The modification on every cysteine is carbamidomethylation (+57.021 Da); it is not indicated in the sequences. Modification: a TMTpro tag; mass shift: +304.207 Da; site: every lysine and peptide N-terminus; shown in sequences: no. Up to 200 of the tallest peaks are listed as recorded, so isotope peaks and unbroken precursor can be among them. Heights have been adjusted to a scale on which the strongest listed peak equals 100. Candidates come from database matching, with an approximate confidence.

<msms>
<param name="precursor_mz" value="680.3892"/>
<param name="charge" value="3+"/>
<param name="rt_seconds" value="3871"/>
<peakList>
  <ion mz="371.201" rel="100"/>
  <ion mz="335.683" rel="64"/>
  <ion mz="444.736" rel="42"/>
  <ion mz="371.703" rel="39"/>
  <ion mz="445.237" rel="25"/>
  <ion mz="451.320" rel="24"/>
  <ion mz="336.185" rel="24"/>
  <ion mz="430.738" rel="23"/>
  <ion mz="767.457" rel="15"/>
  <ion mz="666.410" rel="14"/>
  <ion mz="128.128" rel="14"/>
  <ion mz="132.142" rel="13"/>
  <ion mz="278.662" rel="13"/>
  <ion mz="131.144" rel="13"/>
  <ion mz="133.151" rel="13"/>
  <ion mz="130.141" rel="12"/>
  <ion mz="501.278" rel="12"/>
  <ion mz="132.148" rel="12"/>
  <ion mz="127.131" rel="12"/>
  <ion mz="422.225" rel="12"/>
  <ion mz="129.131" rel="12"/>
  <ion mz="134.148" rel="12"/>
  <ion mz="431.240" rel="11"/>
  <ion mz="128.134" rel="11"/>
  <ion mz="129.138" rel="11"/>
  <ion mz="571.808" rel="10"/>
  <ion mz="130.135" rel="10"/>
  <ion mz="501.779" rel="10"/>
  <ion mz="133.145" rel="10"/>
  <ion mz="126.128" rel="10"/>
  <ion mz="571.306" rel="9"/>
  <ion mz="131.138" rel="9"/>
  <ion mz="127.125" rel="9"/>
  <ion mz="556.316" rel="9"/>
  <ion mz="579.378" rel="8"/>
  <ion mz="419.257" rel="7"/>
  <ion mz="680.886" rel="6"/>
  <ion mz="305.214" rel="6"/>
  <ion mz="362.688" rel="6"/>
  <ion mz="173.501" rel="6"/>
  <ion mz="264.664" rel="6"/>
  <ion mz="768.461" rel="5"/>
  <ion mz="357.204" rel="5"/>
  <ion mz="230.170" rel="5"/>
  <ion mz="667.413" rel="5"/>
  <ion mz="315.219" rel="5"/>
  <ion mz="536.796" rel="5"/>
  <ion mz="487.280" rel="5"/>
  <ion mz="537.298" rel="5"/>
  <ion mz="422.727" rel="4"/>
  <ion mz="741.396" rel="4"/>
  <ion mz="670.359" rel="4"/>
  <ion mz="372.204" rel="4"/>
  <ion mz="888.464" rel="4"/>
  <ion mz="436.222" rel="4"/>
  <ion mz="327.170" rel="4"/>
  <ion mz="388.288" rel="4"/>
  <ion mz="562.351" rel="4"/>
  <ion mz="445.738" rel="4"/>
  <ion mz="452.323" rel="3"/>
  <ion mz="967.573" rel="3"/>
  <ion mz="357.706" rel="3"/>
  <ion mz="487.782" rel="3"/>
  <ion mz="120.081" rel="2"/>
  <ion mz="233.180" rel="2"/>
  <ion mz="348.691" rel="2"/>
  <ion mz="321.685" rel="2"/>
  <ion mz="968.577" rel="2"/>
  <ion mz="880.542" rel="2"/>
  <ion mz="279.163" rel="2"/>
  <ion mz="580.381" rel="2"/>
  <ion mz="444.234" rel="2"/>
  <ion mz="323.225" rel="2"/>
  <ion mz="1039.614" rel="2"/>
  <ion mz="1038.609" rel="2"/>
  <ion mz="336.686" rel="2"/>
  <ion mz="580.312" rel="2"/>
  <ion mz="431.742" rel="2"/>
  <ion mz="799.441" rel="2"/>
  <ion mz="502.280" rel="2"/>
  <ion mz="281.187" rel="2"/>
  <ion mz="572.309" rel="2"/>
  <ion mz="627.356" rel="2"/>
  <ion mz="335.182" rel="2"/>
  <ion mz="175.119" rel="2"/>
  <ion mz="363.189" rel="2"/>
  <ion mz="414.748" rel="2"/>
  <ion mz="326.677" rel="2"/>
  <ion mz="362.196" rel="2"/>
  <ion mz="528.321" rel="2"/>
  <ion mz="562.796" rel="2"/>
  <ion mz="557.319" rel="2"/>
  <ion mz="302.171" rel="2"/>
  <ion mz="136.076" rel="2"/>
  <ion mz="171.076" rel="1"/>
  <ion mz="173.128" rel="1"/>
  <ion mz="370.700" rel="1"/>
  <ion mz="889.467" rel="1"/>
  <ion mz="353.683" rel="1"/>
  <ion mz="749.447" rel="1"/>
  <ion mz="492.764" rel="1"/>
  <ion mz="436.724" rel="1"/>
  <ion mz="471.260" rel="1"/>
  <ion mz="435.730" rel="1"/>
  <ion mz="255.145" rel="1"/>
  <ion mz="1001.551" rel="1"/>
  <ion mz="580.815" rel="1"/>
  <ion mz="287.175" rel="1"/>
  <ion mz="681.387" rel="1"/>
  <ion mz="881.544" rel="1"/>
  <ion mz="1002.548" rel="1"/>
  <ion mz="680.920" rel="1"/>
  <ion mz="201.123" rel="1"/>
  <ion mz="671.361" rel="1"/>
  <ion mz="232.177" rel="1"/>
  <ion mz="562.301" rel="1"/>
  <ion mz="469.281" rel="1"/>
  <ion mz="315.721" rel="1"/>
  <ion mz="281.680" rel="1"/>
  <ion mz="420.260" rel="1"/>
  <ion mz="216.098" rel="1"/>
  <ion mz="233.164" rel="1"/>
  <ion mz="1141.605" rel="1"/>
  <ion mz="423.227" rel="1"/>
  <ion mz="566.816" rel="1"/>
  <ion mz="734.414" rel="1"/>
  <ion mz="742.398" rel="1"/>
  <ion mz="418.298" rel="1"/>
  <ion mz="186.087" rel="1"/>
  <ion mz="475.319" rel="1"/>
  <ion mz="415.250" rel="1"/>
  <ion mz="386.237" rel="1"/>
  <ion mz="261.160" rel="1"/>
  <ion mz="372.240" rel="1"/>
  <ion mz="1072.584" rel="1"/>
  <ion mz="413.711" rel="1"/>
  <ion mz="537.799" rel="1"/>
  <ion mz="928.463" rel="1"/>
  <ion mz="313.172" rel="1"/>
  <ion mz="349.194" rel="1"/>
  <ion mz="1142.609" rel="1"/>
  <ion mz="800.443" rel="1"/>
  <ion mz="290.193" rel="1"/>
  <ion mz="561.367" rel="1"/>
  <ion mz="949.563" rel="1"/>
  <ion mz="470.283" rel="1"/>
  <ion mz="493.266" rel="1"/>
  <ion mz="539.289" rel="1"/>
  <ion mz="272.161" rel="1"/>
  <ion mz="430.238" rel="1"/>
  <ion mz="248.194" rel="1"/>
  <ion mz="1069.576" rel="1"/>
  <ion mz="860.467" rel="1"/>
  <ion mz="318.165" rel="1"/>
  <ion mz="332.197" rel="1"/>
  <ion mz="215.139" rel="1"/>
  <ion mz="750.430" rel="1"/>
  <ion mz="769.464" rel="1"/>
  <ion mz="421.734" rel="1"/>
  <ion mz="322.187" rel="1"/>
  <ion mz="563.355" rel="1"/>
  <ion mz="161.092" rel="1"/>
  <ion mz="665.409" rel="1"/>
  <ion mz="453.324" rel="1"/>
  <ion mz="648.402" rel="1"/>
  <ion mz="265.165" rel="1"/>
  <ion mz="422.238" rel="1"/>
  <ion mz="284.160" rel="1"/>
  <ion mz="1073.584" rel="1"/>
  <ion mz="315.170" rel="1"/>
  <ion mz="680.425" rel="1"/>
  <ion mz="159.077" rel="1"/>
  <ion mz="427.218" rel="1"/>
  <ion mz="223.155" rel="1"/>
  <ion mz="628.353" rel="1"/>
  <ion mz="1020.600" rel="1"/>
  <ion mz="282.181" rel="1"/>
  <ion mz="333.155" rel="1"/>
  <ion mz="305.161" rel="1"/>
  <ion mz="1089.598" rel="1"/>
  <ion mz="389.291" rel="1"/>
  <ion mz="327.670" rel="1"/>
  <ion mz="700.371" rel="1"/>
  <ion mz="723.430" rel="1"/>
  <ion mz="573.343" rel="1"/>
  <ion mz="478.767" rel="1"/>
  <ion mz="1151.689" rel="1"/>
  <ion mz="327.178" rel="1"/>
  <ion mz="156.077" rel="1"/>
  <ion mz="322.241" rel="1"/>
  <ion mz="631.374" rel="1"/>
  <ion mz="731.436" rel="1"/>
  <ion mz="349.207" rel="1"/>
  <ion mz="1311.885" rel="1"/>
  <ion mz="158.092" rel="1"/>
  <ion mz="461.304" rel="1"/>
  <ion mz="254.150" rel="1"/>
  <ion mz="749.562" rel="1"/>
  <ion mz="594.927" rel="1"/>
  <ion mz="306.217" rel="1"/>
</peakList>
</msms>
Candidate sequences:
#1 NHNAFLASLTSQK, very high
Formula: C78[13C]14H149N21[15N]4O26; Monoisotopic mass: 2038.1457 Da; Cleavages seen: 12 of 12; Protein: Attractin (Atrn, Q99J86); Protein's organism: Rattus norvegicus; Precursor neutral mass: 2038.146 Da; Order not shown by the fragments: none
Peak identities: 451.320 y1+; 579.378 y2+; 290.193 y2++; 666.410 y3+; 767.457 y4+; 880.542 y5+; 967.573 y6+; 1038.609 y7+; 1151.689 y8+; 419.257 b1+; 556.316 b2+; 278.662 b2++; 670.359 b3+; 335.683 b3++; 741.396 b4+; 371.201 b4++; 888.464 b5+; 444.736 b5++; 1001.551 b6+; 501.278 b6++; 1072.584 b7+; 536.796 b7++; 580.312 b8++; 561.367 y2-H2O+; 562.351 y2-NH3+; 281.680 y2-NH3++; 648.402 y3-H2O+; 749.447 y4-H2O+; 750.430 y4-NH3+; 949.563 y6-H2O+; 1020.600 y7-H2O+; 539.289 b2-NH3+; 326.677 b3-H2O++; 327.170 b3-NH3++; 362.196 b4-H2O++; 362.688 b4-NH3++; 435.730 b5-H2O++; 436.222 b5-NH3++; 492.764 b6-NH3++; 1141.605 b8-H2O+; 571.306 b8-H2O++; 528.321 a2+; 860.467 a5+; 158.092 NA-CO internal; 159.077 AS internal; 173.128 SL-CO internal; 186.087 NA internal; 201.123 SL internal; 215.139 LT internal; 216.098 SQ internal; 233.164 FL-CO internal; 254.150 LAS-H2O internal; 261.160 FL internal; 272.161 LAS internal; 284.160 SLT-H2O internal; 302.171 SLT internal; 332.197 AFL internal; 333.155 NAF internal; 120.081 Imm-F; 305.214 whole tag; 126.128 reporter ion; 127.125 reporter ion; 127.131 reporter ion; 128.128 reporter ion; 128.134 reporter ion; 129.131 reporter ion; 129.138 reporter ion; 130.135 reporter ion; 130.141 reporter ion; 131.138 reporter ion; 131.144 reporter ion; 132.142 reporter ion; 132.148 reporter ion; 133.145 reporter ion; 133.151 reporter ion; 134.148 reporter ion; 279.163 b2++ iso1; 282.181 y2-NH3++ iso1; 306.217 whole tag iso1; 327.178 b3-H2O++ iso1; 327.670 b3-NH3++ iso1; 336.185 b3++ iso1; 336.686 b3++ iso2; 363.189 b4-NH3++ iso1; 371.703 b4++ iso1; 372.204 b4++ iso2; 420.260 b1+ iso1; 436.724 b5-NH3++ iso1; 445.237 b5++ iso1; 445.738 b5++ iso2; 452.323 y1+ iso1; 453.324 y1+ iso2; 493.266 b6-NH3++ iso1; 501.779 b6++ iso1; 502.280 b6++ iso2; 537.298 b7++ iso1; 537.799 b7++ iso2; 557.319 b2+ iso1; 563.355 y2-NH3+ iso1; 571.808 b8-H2O++ iso1; 572.309 b8-H2O++ iso2; 580.381 y2+ iso1; 580.815 b8++ iso1; 667.413 y3+ iso1; 671.361 b3+ iso1; 742.398 b4+ iso1; 768.461 y4+ iso1; 769.464 y4+ iso2; 881.544 y5+ iso1; 889.467 b5+ iso1; 968.577 y6+ iso1; 1002.548 b6+ iso1; 1039.614 y7+ iso1; 1073.584 b7+ iso1; 1142.609 b8-H2O+ iso1

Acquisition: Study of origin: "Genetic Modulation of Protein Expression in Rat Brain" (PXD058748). Organism: Rattus norvegicus. Recorded for this sample: material: whole brain. The sample was digested using trypsin. MS2 spectra: HCD, acquired on Orbitrap Fusion.